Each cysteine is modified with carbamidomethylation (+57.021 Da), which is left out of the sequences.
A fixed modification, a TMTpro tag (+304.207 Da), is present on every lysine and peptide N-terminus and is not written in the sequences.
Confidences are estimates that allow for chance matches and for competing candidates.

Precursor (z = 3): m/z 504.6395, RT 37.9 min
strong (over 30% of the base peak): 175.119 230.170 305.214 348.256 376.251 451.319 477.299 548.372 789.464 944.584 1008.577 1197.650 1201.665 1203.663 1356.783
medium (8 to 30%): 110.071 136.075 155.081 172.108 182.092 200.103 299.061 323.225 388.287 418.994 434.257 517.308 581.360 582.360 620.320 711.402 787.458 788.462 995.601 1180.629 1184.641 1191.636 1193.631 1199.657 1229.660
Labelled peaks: {"y1": 175.119, "y4": 517.308, "b1": 434.257, "b3": 995.601, "cleaved tag": 305.214}
Top hit: EKETQLR [85%]
Calculated monoisotopic mass: 1510.8964 Da
Precursor error: +0.2 ppm
Explained intensity: 10%
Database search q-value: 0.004
Species: Mus musculus
Order taken from the database: K2-E3, T4-L6

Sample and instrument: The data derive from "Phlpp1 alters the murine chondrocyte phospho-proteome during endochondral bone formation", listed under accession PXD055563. The analysed material came from Mus musculus. Recorded for this sample: material: chondrocytes; extract: total protein (unenriched); fraction: 02. The digesting enzyme was trypsin. Measurements were performed with Orbitrap Fusion Lumos as the instrument.